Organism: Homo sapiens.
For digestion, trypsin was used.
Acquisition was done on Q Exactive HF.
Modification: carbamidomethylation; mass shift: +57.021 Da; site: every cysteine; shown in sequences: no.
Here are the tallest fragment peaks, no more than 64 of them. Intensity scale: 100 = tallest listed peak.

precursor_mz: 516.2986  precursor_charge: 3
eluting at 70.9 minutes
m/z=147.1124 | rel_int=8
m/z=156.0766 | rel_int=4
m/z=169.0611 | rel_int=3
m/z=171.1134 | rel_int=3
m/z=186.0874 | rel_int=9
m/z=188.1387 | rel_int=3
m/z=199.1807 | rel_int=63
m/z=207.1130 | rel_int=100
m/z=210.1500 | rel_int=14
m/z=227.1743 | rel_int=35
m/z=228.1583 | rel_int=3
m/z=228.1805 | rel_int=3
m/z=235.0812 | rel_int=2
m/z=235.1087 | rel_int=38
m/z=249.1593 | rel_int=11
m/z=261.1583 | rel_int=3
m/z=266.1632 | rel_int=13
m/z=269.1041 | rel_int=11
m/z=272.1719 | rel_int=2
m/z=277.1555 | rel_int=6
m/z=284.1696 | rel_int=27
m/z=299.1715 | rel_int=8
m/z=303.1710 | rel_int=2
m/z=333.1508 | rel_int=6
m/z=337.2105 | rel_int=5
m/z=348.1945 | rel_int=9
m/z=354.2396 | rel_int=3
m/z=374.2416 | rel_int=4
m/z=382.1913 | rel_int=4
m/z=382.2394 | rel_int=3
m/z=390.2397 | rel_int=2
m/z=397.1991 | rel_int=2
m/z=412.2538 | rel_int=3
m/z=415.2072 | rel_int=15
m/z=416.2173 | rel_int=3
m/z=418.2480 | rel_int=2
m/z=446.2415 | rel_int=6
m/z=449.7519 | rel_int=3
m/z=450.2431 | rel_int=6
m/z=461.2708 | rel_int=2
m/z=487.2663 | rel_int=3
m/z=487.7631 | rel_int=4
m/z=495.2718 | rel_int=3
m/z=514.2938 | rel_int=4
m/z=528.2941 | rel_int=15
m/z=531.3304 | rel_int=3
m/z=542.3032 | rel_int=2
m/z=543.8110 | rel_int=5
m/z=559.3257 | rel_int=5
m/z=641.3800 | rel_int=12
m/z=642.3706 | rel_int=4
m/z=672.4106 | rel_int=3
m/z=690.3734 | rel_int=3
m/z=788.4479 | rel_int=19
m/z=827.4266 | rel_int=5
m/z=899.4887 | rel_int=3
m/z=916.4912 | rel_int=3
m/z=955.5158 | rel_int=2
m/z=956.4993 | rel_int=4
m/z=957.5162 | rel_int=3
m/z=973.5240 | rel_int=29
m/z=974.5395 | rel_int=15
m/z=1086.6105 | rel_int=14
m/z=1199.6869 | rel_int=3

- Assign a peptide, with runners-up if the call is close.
  AYILLGQFLLMHK
Confidence: confident

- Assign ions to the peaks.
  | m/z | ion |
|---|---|
| 147.1124 | y1 |
| 171.1134 | internal LG |
| 186.0874 | internal GQ |
| 199.1807 | internal IL-28 |
| 207.1130 | a2 |
| 227.1743 | internal IL |
| 228.1805 | internal IL M+1 |
| 235.1087 | b2 |
| 249.1593 | internal YI-28 |
| 261.1583 | internal FL |
| 269.1041 | internal MH |
| 277.1555 | internal YI |
| 284.1696 | y2 |
| 299.1715 | internal LGQ |
| 348.1945 | b3 |
| 374.2416 | internal FLL |
| 382.1913 | internal LMH |
| 390.2397 | internal YIL |
| 397.1991 | y3-18 |
| 412.2538 | internal LLGQ |
| 415.2072 | y3 |
| 446.2415 | internal LGQF |
| 450.2431 | y7-17^2 |
| 461.2708 | b4 |
| 487.2663 | y8^2 |
| 495.2718 | internal LLMH |
| 528.2941 | y4 |
| 543.8110 | y9^2 |
| 641.3800 | y5 |
| 788.4479 | y6 |
| 899.4887 | y7-17 |
| 916.4912 | y7 |
| 956.4993 | y8-17 |
| 973.5240 | y8 |
| 1086.6105 | y9 |
| 1199.6869 | y10 |

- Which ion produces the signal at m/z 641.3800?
  The peak at m/z 641.3800 is assigned to y5, which represents the last 5 residues (LLMHK), charge 1+.

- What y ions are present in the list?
  y1, y2, y3, y4, y5, y6, y7, y8, y9 and y10.

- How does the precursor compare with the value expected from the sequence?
  The theoretical value, m/z 516.2987, yields a relative error of -0.1 ppm.

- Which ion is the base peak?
  The peak at m/z 207.1130 is the ion a2, which here means the first 2 residues (AY), charge 1+, minus CO.